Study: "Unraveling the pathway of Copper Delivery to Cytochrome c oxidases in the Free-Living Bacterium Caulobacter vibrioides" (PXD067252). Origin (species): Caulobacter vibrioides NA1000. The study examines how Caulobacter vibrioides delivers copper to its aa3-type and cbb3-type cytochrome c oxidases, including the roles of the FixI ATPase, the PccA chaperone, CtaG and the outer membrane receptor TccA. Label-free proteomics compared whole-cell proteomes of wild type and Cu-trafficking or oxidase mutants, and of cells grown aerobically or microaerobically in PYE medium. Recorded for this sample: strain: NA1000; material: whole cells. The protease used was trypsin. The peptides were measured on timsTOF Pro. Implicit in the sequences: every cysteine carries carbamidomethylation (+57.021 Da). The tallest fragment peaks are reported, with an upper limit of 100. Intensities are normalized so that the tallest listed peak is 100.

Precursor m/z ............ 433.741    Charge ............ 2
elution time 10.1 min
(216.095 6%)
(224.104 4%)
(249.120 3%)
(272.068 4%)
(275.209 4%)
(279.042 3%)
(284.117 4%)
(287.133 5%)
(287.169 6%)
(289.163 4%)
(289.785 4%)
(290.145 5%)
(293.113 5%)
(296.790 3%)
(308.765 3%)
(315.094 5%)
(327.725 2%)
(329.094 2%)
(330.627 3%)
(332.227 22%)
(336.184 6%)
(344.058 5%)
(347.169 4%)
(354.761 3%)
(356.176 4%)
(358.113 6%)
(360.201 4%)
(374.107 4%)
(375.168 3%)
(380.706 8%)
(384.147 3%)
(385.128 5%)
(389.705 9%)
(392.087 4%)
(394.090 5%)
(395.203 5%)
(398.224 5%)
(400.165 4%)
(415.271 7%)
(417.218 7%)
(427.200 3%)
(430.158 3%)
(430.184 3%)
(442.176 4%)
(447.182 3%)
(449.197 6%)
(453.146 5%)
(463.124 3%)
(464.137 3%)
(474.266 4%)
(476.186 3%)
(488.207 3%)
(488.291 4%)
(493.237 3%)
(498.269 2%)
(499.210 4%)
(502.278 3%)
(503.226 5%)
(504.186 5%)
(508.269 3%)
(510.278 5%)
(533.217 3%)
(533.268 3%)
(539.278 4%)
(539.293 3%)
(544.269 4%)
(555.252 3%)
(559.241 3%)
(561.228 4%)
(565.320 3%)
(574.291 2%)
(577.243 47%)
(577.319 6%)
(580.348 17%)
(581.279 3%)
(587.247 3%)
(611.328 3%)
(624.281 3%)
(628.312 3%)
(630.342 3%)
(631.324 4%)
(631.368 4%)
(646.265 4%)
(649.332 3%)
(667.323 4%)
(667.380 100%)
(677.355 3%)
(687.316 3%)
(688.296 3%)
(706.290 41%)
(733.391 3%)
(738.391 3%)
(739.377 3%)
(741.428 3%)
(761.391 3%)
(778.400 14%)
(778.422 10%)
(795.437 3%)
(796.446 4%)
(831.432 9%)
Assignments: 667.380: y(6), 332.227: y(3), 580.348: y(5), 389.705: y(7)-NH3++, 415.271: y(4)-H2O, 287.133: b(3), 398.224: y(7)++, 275.209: y(2), 795.437: y(7)
Top hit: AQSFTGKK [0.98]
Modifications: none | Calculated monoisotopic mass: 865.4658 Da | Matched intensity: 28% | Bond coverage: 5 of 7 | Organism: Caulobacter vibrioides